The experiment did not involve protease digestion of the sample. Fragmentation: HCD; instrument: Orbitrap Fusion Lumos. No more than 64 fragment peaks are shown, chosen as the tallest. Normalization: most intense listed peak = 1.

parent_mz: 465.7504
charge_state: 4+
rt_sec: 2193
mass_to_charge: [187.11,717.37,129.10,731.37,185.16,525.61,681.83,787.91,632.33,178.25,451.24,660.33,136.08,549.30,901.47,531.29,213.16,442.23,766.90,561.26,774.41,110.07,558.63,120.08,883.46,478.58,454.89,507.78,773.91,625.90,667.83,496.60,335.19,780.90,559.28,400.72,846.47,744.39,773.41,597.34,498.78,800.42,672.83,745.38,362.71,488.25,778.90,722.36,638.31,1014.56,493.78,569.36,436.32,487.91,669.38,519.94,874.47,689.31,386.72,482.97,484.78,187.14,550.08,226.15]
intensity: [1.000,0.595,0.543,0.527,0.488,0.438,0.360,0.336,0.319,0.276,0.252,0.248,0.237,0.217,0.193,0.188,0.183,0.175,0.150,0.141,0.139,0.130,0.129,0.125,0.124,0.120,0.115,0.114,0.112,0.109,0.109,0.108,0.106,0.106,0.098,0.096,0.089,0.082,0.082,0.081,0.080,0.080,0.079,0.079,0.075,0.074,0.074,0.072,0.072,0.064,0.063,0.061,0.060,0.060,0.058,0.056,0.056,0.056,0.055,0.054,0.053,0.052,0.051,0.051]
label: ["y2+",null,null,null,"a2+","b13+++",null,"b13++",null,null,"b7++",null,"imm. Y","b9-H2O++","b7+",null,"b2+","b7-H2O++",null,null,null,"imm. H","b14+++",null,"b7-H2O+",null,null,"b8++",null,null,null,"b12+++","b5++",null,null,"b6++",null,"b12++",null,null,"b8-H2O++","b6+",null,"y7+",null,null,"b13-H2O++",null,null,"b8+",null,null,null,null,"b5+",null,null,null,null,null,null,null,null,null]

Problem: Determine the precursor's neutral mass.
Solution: 1858.972 Da; that is (m/z − 1.00728) times 4.

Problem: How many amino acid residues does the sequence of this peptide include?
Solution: It has 16 residues.

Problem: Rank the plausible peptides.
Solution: IVHRYMTITSERSVPA - 99%

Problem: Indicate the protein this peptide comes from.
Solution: EGF-containing fibulin-like extracellular matrix protein 2 (EFEMP2, O95967), residues 343 to 358.

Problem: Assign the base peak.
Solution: The signal at m/z 187.11 is annotated y2+: the last 2 residues (PA), charge 1+.